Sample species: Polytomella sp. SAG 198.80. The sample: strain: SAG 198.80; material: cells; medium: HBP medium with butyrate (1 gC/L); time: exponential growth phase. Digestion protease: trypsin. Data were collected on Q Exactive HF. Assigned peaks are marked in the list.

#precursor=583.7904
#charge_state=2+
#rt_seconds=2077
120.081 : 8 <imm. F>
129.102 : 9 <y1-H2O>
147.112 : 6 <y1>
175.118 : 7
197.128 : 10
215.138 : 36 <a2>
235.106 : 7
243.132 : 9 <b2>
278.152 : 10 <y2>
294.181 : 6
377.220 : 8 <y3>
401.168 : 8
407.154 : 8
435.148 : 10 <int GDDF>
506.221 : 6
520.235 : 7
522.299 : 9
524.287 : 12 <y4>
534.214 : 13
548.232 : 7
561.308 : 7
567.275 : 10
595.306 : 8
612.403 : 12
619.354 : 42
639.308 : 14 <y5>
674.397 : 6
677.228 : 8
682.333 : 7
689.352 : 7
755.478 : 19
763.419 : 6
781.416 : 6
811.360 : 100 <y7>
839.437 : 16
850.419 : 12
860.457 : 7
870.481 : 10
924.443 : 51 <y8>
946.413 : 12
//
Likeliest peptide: EILGDDFVMK [0.99]
Modifications: none
Molecular formula: C52H83N11O17S
Precursor error: -2.3 ppm
Share of listed intensity explained: 49%
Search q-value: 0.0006
Observed mass: 1165.566 Da
Stretches of unproven order: E1-I2, G4-D5